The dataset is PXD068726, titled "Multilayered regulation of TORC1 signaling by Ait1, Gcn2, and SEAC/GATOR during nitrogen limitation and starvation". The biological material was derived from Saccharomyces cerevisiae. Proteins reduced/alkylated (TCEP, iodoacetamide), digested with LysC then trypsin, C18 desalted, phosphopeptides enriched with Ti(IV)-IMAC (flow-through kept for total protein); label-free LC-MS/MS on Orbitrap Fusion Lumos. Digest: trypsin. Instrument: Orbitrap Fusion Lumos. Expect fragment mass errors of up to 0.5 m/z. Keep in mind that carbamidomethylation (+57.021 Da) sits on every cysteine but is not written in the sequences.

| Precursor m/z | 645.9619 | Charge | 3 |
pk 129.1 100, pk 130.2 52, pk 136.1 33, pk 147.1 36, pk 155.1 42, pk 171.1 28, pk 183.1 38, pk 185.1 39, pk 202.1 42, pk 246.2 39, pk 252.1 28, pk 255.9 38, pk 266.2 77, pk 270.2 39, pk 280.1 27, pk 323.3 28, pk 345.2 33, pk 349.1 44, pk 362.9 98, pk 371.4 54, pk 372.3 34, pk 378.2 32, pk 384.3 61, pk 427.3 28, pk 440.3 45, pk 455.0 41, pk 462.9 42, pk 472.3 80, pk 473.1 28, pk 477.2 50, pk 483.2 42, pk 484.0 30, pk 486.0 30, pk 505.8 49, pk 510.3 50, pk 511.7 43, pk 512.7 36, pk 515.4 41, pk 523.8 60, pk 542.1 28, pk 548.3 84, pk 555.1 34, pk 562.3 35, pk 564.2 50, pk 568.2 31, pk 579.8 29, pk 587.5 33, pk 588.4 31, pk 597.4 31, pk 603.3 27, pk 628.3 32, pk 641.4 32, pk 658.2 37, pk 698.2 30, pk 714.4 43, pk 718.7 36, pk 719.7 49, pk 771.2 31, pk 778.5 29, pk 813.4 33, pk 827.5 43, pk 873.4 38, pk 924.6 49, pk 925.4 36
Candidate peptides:
#1 HQPM[Oxidation]MTATPLS[Phospho]PAMQAK (leaning)
#2 HQPMM[Oxidation]TATPLS[Phospho]PAMQAK (doubtful)
Organism: Saccharomyces cerevisiae
Assigned peaks under the best match: 129.1 -> y1-H2O+, 147.1 -> y1+, 266.2 -> b2+, 323.3 -> y6++, 477.2 -> y4+, 510.3 -> b4+, 511.7 -> y9++, 548.3 -> y5+, 562.3 -> y10++, 778.5 -> y14-H2O++, 813.4 -> b7+